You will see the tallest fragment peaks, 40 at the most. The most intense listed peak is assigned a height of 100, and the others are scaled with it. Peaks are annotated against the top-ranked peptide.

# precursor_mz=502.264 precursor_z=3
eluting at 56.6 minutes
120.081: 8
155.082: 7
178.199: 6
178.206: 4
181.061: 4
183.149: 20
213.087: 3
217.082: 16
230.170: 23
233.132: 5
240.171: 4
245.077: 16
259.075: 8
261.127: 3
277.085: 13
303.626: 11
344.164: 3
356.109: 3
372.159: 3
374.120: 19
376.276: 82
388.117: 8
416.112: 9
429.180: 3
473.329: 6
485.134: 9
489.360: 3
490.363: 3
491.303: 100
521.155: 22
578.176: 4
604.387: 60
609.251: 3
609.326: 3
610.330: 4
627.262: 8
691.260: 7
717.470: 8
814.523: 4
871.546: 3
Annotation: 376.276 (y1 +K(tmt)) | 491.303 (y2 +D) | 604.387 (y3 +L) | 717.470 (y4 +I) | 814.523 (y5 +P) | 871.546 (y6 +G) | 245.077 (b2 +DE) | 374.120 (b3 +E) | 521.155 (b4 +M(ox)) | 691.260 (b6 +IG) | 356.109 (b3-H2O) | 627.262 (b6-CH4SO) | 217.082 (a2) | 155.082 (int. GP) | 233.132 (int. M(ox)I-CO) | 259.075 (int. EM(ox)-H2O) | 261.127 (int. M(ox)I) | 277.085 (int. EM(ox)) | 230.170 (cleaved tag)
Candidates, best first:
1) DEEM(ox)IGPILDK(tmt): 0.99
Formula: C62[13C]4H110N13[15N]O23S; Share of listed intensity explained: 77%; Protein: Obg-like ATPase 1 (Ola1, Q9CZ30)

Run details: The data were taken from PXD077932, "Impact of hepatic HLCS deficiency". Taxon: Mus musculus. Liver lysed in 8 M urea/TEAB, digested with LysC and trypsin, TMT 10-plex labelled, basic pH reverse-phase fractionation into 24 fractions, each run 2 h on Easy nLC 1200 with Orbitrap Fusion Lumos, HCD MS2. Conditions of this sample: run type: fraction series; material: liver; genotype: Hlcs floxed; time: 24 h fasted; tmt mix: eGFP-injected control and iCre-injected Hlcs liver knockout; fraction: 8. The proteins were cleaved with trypsin. Spectra were recorded on Orbitrap Fusion Lumos using HCD fragmentation.